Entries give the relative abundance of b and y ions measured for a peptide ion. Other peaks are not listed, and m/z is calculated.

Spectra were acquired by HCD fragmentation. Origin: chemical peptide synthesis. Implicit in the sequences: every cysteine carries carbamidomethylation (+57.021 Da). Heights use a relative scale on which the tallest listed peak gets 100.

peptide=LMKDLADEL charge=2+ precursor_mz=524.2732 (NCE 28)
132.10/88 <y1>
245.13/21 <b2>
261.14/12 <y2>
376.17/6 <y3>
394.20/20 <b7²⁺>
447.21/5 <y4>
458.73/16 <b8²⁺>
488.25/20 <b4>
601.34/21 <b5>
675.32/6 <y6>
787.40/75 <b7>
803.41/100 <y7>
916.44/87 <b8>
934.46/47 <y8>

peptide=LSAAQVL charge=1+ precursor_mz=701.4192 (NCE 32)
132.10/44 <y1>
201.12/22 <b2>
231.17/22 <y2>
272.16/59 <b3>
343.20/100 <b4>
359.23/21 <y3>
471.26/84 <b5>
570.32/41 <b6>

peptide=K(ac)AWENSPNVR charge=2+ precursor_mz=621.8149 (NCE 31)
175.12/7 <y1>
242.15/39 <b2>
274.19/2 <y2>
388.23/1 <y3>
428.23/22 <b3>
485.28/22 <y4>
501.24/3 <y8²⁺>
557.27/5 <b4>
572.32/20 <y5>
671.31/1 <b5>
686.36/43 <y6>
758.35/1 <b6>
815.40/50 <y7>
1001.48/100 <y8>
1072.52/31 <y9>

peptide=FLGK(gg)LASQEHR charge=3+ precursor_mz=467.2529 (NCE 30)
175.12/22 <y1>
261.16/28 <b2>
312.18/26 <y2>
328.66/7 <y5²⁺>
364.18/7 <y6²⁺>
420.72/4 <y7²⁺>
441.22/21 <y3>
541.79/35 <y8²⁺>
569.28/28 <y4>
570.30/100 <y9²⁺>
626.84/37 <y10²⁺>
656.31/51 <y5>
673.40/19 <b5>
727.35/69 <y6>
840.43/67 <y7>

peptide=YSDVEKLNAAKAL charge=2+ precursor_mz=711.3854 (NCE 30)
132.10/4 <y1>
203.14/13 <y2>
251.10/26 <b2>
331.23/36 <y3>
366.13/56 <b3>
402.27/11 <y4>
465.20/13 <b4>
528.82/8 <y10²⁺>
586.34/13 <y11²⁺>
587.35/11 <y6>
594.24/12 <b5>
610.32/18 <b11²⁺>
629.85/17 <y12²⁺>
645.84/100 <b12²⁺>
700.44/9 <y7>
722.34/9 <b6>
828.53/18 <y8>
835.42/18 <b7>
949.46/9 <b8>
957.57/22 <y9>
1020.50/24 <b9>
1091.54/59 <b10>
1171.67/13 <y11>

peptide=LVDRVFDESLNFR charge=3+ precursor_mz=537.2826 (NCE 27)
175.12/2 <y1>
213.16/11 <b2>
275.16/2 <y4²⁺>
318.68/2 <y5²⁺>
322.19/5 <y2>
423.23/4 <b7²⁺>
436.23/26 <y3>
484.29/3 <b4>
487.75/2 <b8²⁺>
531.27/4 <b9²⁺>
549.31/17 <y4>
583.36/6 <b5>
636.35/25 <y5>
641.83/7 <y10²⁺>
699.34/100 <y11²⁺>
730.42/5 <b6>
748.88/45 <y12²⁺>
765.39/10 <y6>
845.45/11 <b7>
880.42/8 <y7>
974.49/7 <b8>
1027.48/2 <y8>
1061.53/6 <b9>

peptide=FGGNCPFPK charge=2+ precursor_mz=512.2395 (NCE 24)
147.11/8 <y1>
205.10/29 <b2>
244.17/48 <y2>
262.12/7 <b3>
376.16/12 <b4>
381.68/1 <y6²⁺>
391.23/4 <y3>
410.19/5 <y7²⁺>
438.71/6 <y8²⁺>
488.29/29 <y4>
536.19/6 <b5>
633.24/3 <b6>
648.32/18 <y5>
762.36/11 <y6>
780.31/14 <b7>
819.38/58 <y7>
876.40/100 <y8>

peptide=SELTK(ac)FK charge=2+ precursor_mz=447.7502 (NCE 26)
147.11/3 <y1>
217.08/69 <b2>
283.17/1 <y4²⁺>
294.18/13 <y2>
330.17/4 <b3>
339.71/6 <y5²⁺>
431.21/1 <b4>
464.29/16 <y3>
565.33/54 <y4>
678.42/100 <y5>
807.46/4 <y6>

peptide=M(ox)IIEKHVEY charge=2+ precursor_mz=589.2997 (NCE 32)
182.08/41 <y1>
261.13/53 <b2>
311.12/12 <y2>
374.21/32 <b3>
384.71/14 <b6²⁺>
434.24/18 <b7²⁺>
459.24/16 <y7²⁺>
498.76/37 <b8²⁺>
503.25/8 <b4>
547.25/45 <y4>
631.35/12 <b5>
675.35/36 <y5>
768.41/11 <b6>
804.39/38 <y6>
867.48/21 <b7>
917.47/100 <y7>
1030.56/12 <y8>

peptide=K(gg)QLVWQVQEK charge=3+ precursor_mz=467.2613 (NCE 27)
147.11/16 <y1>
242.65/5 <b3²⁺>
252.14/5 <y4²⁺>
276.16/14 <y2>
371.20/33 <b2>
385.22/10 <b5²⁺>
404.21/23 <y3>
409.21/19 <y6²⁺>
449.25/9 <b6²⁺>
458.75/8 <y7²⁺>
484.29/100 <b3>
503.28/94 <y4>
583.36/97 <b4>
631.34/70 <y5>
769.44/15 <b5>
817.42/100 <y6>
897.49/10 <b6>
916.49/10 <y7>

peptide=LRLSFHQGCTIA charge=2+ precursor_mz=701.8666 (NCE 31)
203.14/8 <y2>
270.19/11 <b2>
304.19/4 <y3>
377.72/9 <b6²⁺>
383.28/4 <b3>
441.75/40 <b7²⁺>
464.22/4 <y4>
470.26/38 <b8²⁺>
550.28/75 <b9²⁺>
600.80/100 <b10²⁺>
617.38/23 <b5>
645.32/4 <y11²⁺>
649.30/8 <y6>
657.34/43 <b11²⁺>
754.44/72 <b6>
786.36/11 <y7>
882.49/36 <b7>
939.52/11 <b8>
1099.55/8 <b9>
1133.54/4 <y10>